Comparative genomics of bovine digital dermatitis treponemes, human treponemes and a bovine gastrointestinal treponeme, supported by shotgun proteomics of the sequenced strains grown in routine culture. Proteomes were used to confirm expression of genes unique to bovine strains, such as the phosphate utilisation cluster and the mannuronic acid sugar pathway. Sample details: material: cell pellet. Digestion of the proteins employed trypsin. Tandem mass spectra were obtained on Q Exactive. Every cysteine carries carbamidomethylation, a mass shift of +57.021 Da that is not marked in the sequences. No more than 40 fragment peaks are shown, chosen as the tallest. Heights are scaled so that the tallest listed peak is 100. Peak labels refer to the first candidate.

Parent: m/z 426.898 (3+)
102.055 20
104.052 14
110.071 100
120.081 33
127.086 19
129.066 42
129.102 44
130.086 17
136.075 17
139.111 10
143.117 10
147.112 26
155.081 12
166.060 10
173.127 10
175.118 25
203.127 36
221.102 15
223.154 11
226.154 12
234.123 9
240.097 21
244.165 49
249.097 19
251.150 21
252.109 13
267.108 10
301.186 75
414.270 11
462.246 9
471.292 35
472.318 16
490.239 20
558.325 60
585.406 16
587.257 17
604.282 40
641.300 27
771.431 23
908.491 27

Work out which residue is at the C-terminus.
K (lysine).

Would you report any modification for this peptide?
None.

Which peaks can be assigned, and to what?
102.055 = a1, 110.071 = imm. H, 127.086 = internal GP-CO, 129.102 = y1-H2O, 130.086 = y1-NH3, 147.112 = y1, 155.081 = internal GP, 223.154 = internal LH-CO, 226.154 = y2-H2O, 240.097 = b2-H2O, 244.165 = y2, 251.150 = internal LH, 252.109 = internal HN, 301.186 = y3, 414.270 = y4, 471.292 = y5, 490.239 = b4-H2O, 558.325 = y6, 604.282 = b5-H2O, 771.431 = y8, 908.491 = y9

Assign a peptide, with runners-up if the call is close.
EQLHNVSGLGPK
How sure: near certain

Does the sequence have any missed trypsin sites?
The peptide contains none.

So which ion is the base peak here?
Ion: imm. H. m/z: 110.071. Corresponds to the immonium ion of histidine.

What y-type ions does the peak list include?
y1, y2, y3, y4, y5, y6, y8 and y9.